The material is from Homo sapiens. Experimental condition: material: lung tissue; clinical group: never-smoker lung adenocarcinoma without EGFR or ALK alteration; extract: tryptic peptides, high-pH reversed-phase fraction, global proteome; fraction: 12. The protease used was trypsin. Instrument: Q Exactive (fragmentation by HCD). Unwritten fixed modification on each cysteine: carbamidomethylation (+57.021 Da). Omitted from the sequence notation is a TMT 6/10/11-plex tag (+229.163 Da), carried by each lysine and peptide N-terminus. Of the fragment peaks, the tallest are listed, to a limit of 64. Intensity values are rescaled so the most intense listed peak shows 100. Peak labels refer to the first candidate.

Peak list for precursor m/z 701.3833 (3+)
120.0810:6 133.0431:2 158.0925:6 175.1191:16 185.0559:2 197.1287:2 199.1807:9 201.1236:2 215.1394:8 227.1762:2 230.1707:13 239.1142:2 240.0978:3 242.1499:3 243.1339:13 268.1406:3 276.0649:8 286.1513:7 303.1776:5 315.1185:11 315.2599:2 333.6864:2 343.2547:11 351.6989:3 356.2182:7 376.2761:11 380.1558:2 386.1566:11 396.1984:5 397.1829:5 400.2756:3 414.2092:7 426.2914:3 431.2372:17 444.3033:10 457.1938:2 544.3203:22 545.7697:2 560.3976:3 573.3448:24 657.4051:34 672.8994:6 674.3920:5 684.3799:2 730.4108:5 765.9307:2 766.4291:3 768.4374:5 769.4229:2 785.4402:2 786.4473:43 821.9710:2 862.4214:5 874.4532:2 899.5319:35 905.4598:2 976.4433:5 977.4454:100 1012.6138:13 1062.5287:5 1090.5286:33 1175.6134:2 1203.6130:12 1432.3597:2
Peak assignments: y1 175.1191, y2 303.1776, y3 431.2372, y4 544.3203, y5 657.4051, y6 786.4473, y7 899.5319, y8 1012.6138, b1 343.2547, b2 444.3033, b3 573.3448, b5 862.4214, b6 977.4454, b7 1090.5286, b8 1203.6130, y1-17 158.0925, y2-17 286.1513, y3-17 414.2092, y6-18 768.4374, y6-17 769.4229, b2-18 426.2914, b4-18 684.3799, a1 315.2599, a7 1062.5287, a8 1175.6134, internal LL-28 199.1807, internal IE-28 215.1394, internal LL 227.1762, internal IQ 242.1499, internal IE 243.1339, internal CD 276.0649, internal LIE 356.2182, immonium C(cam) 133.0431, intact tag 230.1707
First choice: LTEECDLLIEIIQQR
ID confidence: firm
Other possibilities: none
Calculated monoisotopic mass: 2101.1292 Da | Bond coverage: 13 of 14 | Protein: E3 ubiquitin-protein ligase Midline-1 (MID1, O15344) | Residues: 262-276 | Species: Homo sapiens | Neutral mass: 2101.128 Da